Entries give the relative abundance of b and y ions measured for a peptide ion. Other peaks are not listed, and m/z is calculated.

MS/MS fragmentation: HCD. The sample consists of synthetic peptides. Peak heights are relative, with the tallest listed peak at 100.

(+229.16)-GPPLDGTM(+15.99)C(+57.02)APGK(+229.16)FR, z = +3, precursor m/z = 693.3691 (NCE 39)
175.12 38 y1
287.19 100 b1
322.19 10 y2
368.74 3 y4++
384.24 41 b2
417.26 42 y5++
452.78 29 y6++
532.80 17 y7++
594.38 41 b4
606.31 2 y8++
679.45 2 y3
685.35 6 y10++
709.41 87 b5
736.47 5 y4
766.43 22 b6
833.52 55 y5
867.48 17 b7
896.46 3 y14++
904.56 14 y6
1064.59 10 y7

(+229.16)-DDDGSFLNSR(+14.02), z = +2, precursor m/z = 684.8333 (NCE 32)
189.13 51 y1
276.17 44 y2
345.20 29 b1
390.21 6 y3
460.22 48 b2
575.25 100 b3
632.27 7 b4
650.36 4 y5
719.30 30 b5
737.39 4 y6
794.42 88 y7
866.37 40 b6
909.44 31 y8
979.46 27 b7
1024.47 15 y9
1093.50 20 b8
1180.53 12 b9

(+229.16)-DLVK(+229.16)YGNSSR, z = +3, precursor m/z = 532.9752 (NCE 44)
175.12 64 y1
262.15 14 y2
345.20 100 b1
349.18 9 y3
457.81 44 b4++
458.28 60 b2
463.23 4 y4
520.25 21 y5
520.79 4 y7++
539.34 11 b5++
557.35 35 b3
567.85 14 b6++
570.32 5 y8++
624.87 15 b7++
626.86 13 y9++
668.39 2 b8++
683.31 19 y6
1040.57 3 y7

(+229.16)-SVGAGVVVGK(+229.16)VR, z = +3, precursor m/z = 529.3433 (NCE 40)
175.12 43 y1
274.19 5 y2
317.20 26 b1
344.74 6 y4++
394.27 9 y5++
416.27 14 b2
443.81 10 y6++
473.29 20 b3
493.34 4 y7++
521.85 9 y8++
544.33 19 b4
557.37 8 y9++
585.88 28 y10++
601.35 100 b5
631.45 5 y3
635.41 25 y11++
656.92 18 b10++
688.47 29 y4
700.42 72 b6
706.46 19 b11++
787.54 34 y5
799.49 28 b7
886.60 30 y6
898.56 7 b8
955.58 3 b9
985.67 6 y7
1042.69 19 y8
1113.73 10 y9
1170.75 22 y10
1269.82 4 y11

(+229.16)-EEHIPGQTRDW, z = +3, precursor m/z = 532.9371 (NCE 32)
313.16 39 b3++
359.21 3 b1
369.70 3 b4++
430.21 41 y7++
476.23 1 y3
488.26 28 b2
577.27 5 y4
625.31 100 b3
705.33 6 y5
738.40 17 b4
762.35 25 y6
859.41 90 y7
972.49 1 y8

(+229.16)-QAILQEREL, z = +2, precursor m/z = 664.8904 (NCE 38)
132.10 5 y1
261.14 4 y2
358.23 78 b1
417.25 45 y3
429.27 72 b2
534.82 51 b7++
542.35 100 b3
546.29 10 y4
599.34 25 b8++
655.43 78 b4
674.35 18 y5
783.49 39 b5
787.43 28 y6
900.51 25 y7
912.54 31 b6
971.55 56 y8

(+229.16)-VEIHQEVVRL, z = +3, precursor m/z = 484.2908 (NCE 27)
132.10 5 y1
243.67 2 y4++
288.20 11 y2
329.24 5 b1
354.72 86 b4++
372.22 16 y6++
387.27 18 y3
418.75 72 b5++
440.75 49 y7++
458.28 97 b2
483.27 49 b6++
486.34 41 y4
497.30 70 y8++
532.80 15 b7++
561.82 2 y9++
571.37 100 b3
582.33 5 b8++
615.38 76 y5
708.42 42 b4
743.44 91 y6
880.50 3 y7

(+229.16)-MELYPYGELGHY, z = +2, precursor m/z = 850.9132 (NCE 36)
319.14 42 y2
361.21 13 b1
376.16 20 y3
489.25 10 y4
490.25 57 b2
603.34 75 b3
618.29 2 y5
675.31 5 y6
760.38 1 b11++
766.40 100 b4
838.37 1 y7
863.45 4 b5
935.43 6 y8
1026.52 8 b6
1083.54 10 b7
1098.49 1 y9
1211.57 1 y10
1212.58 23 b8
1325.66 6 b9
1382.69 11 b10

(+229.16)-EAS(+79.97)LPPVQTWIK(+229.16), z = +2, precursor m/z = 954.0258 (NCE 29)
359.21 28 b1
376.28 52 y1
430.25 29 b2
489.36 16 y2
597.25 3 b3
599.36 24 y8++
675.44 14 y3
710.33 6 b4
776.49 17 y4
904.55 93 y5
1003.51 5 b7
1100.67 14 y7
1197.72 100 y8
1310.80 15 y9
1531.78 3 b11